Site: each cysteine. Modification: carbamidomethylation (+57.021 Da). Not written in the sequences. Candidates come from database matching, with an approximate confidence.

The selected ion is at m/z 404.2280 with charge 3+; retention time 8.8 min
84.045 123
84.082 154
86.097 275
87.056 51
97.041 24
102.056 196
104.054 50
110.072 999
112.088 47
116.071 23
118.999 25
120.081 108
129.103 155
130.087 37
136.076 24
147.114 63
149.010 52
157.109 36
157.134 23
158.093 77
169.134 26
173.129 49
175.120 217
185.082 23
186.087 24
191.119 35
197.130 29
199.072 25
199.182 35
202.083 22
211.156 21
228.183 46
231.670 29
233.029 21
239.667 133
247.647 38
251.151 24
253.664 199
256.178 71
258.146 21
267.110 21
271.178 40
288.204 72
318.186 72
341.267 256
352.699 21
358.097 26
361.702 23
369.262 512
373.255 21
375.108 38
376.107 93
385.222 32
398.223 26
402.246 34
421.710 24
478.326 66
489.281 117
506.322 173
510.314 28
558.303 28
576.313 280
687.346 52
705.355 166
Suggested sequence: RVIHESSNLR
Assignment confidence: 0.99
Modified residues: none
Formula: C50H87N19O16
Calculated monoisotopic mass: 1209.6578 Da
Precursor mass error: +3.6 ppm
Backbone bonds with an ion: 8 of 9
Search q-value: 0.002
Observed mass: 1209.662 Da
Ions assigned: 110.07 = immonium H, 369.26 = b3, 576.31 = y5, 86.10 = immonium L/I, 341.27 = a3, 175.12 = y1, 253.66 = b4 2+, 102.06 = immonium E, 506.32 = b4, 705.36 = y6, 84.05 = immonium E-H2O, 489.28 = y4, 158.09 = y1-NH3, 288.20 = y2, 318.19 = b5 2+, 256.18 = b2, 478.33 = a4, 687.35 = y6-H2O, 87.06 = immonium N, 112.09 = immonium R-NH3, 228.18 = a2, 271.18 = y2-NH3, 157.11 = y1-H2O, 402.25 = y3, 385.22 = y3-NH3, 558.30 = y5-H2O, 398.22 = p-H2O 3+, 421.71 = y7 2+, 251.15 = int(IH), 361.70 = b6 2+, 202.08 = int(SN), 352.70 = b6-H2O 2+, 267.11 = int(HE)

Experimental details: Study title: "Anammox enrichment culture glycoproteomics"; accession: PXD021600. The study covers Candidatus Kuenenia stuttgartensis and Candidatus Brocadia sapporoensis. Conditions of this sample: material: enrichment culture biomass. The protease here was trypsin. MS2 spectra: HCD, acquired on Q Exactive.